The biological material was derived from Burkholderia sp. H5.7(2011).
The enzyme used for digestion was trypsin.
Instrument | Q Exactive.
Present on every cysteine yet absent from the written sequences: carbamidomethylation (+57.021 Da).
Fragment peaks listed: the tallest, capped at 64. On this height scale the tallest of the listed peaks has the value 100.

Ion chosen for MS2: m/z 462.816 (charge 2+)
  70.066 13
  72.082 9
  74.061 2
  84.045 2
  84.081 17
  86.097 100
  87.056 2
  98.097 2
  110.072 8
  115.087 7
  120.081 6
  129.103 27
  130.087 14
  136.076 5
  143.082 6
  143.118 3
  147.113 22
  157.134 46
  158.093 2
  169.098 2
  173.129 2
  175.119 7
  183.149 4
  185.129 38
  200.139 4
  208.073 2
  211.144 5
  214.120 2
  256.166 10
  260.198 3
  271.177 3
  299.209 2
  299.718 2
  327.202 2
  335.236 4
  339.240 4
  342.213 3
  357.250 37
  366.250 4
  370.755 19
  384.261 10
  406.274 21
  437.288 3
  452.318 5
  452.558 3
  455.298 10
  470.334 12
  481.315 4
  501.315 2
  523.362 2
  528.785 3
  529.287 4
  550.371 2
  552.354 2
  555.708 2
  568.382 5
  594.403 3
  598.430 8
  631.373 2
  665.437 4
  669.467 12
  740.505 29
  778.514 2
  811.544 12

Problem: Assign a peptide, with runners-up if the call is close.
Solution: LAAAKLPLK (very high)

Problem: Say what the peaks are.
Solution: 70.066 = immonium P | 84.081 = immonium K-NH3 | 86.097 = immonium L/I | 115.087 = internal AA-CO | 129.103 = y1-H2O | 130.087 = y1-NH3 | 143.082 = internal AA | 147.113 = y1 | 157.134 = a2 | 183.149 = internal LP-CO | 185.129 = b2 | 200.139 = internal AK | 211.144 = internal LP | 214.120 = internal AAA | 256.166 = b3 | 260.198 = y2 | 271.177 = internal AAK | 299.209 = a4 | 299.718 = y5++ | 327.202 = b4 | 335.236 = y6++ | 339.240 = y3-H2O | 342.213 = internal AAAK | 357.250 = y3 | 370.755 = y7++ | 384.261 = internal AAKL | 406.274 = y8++ | 437.288 = b5-H2O | 455.298 = b5 | 470.334 = y4 | 550.371 = b6-H2O | 568.382 = b6 | 598.430 = y5 | 665.437 = b7 | 669.467 = y6 | 740.505 = y7 | 778.514 = b8 | 811.544 = y8

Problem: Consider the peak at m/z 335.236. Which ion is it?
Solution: The peak at m/z 335.236 belongs to y6++, i.e. the last 6 residues (AKLPLK), charge 2+.

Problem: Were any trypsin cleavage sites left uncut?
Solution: 1, C-terminal to K5.

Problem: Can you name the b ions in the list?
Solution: b2, b3, b4, b5, b6, b7 and b8.

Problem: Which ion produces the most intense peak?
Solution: What appears at m/z 86.097 is immonium L/I, namely the immonium ion of leucine or isoleucine.